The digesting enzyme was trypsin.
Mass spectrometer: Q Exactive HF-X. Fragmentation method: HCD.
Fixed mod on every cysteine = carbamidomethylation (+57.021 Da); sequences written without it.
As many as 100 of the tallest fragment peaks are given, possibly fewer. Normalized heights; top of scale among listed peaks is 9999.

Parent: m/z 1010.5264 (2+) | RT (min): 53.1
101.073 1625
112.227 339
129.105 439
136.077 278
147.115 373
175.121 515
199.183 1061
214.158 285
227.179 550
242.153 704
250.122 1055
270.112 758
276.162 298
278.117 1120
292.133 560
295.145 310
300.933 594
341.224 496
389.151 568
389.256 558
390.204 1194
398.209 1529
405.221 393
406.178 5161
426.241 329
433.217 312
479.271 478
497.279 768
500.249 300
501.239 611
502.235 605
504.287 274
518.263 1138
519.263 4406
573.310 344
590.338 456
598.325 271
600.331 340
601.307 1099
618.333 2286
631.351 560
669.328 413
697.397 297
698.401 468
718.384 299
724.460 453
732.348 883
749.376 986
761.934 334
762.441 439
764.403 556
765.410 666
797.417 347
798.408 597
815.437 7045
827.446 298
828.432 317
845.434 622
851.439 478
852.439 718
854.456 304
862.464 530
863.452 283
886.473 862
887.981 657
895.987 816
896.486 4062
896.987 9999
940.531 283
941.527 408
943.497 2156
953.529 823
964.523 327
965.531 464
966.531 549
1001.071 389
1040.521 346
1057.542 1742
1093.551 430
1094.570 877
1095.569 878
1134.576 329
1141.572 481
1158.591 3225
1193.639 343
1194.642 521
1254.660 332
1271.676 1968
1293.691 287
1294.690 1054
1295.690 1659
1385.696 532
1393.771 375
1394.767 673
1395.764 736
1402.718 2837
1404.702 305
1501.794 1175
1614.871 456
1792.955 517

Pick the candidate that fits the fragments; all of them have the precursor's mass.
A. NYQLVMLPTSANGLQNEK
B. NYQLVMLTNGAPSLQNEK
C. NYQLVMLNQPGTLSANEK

Answer: B, NYQLVMLTNGAPSLQNEK.

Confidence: very high, 99%
What each peak is: imm(Q) at 101.073 | y1-H2O at 129.105 | imm(Y) at 136.077 | y1 at 147.115 | int(QL-CO) at 214.158 | int(QL) at 242.153 | a2 at 250.122 | y2 at 276.162 | b2 at 278.117 | int(YQ) at 292.133 | int(QLV) at 341.224 | b3-NH3 at 389.151 | y3 at 390.204 | int(YQL) at 405.221 | b3 at 406.178 | int(PSLQ) at 426.241 | y4-H2O at 500.249 | y4-NH3 at 501.239 | b4-NH3 at 502.235 | int(YQLV) at 504.287 | y4 at 518.263 | b4 at 519.263 | a5 at 590.338 | b5-NH3 at 601.307 | b5 at 618.333 | y5 at 631.351 | int(PSLQNE) at 669.328 | y6 at 718.384 | b6-NH3 at 732.348 | b6 at 749.376 | y7-NH3 at 798.408 | y7 at 815.437 | b7-NH3 at 845.434 | b7 at 862.464 | y16-NH3^2+ at 863.452 | y8 at 886.473 | y9 at 943.497 | y10-NH3 at 1040.521 | y10 at 1057.542 | b10 at 1134.576 | y11-NH3 at 1141.572 | y11 at 1158.591 | y12-NH3 at 1254.660 | y12 at 1271.676 | y13-NH3 at 1385.696 | y13 at 1402.718 | y14 at 1501.794 | y15 at 1614.871